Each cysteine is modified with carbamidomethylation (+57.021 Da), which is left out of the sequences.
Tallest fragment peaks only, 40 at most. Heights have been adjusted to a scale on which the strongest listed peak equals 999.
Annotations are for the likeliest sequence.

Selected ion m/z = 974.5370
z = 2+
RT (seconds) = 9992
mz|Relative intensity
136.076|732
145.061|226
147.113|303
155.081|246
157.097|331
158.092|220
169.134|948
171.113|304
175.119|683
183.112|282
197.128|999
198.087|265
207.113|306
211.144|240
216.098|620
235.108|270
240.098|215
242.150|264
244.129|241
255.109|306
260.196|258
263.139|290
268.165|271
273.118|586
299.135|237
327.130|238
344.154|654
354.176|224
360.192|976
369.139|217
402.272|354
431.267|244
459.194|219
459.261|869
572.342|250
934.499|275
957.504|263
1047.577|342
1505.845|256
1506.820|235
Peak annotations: 147.11: y1 +K, 260.20: y2 +L, 402.27: y4 +AA, 934.50: y8, 1047.58: y9 +I, 1505.85: y13, 157.10: b2 +VG, 244.13: b3 +S, 354.18: b4-H2O, 255.11: internal-GSQ-H2O, 268.17: internal-APV, 273.12: internal-GSQ, 344.15: internal-GSQA, 360.19: internal-PVY, 459.26: internal-PVYV, 572.34: internal-PVYVI, 136.08: Y immonium
Match: VGSQAPVYVIQQEFAALK
Confidence: 90%
Modified residues: none
Molecular formula: C90H142N22O26
Precursor error: +6.6 ppm
Explained intensity: 47%
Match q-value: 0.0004
Species: Chlamydomonas reinhardtii
Observed mass: 1947.059 Da
Residues the ladder does not order: V1-G2, Q4-A5, P6-V9, Q11-F14

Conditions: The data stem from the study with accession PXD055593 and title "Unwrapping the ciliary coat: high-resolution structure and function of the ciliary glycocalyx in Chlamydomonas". Taxon: Chlamydomonas reinhardtii. The protease here was trypsin. These are HCD spectra acquired on Q Exactive HF.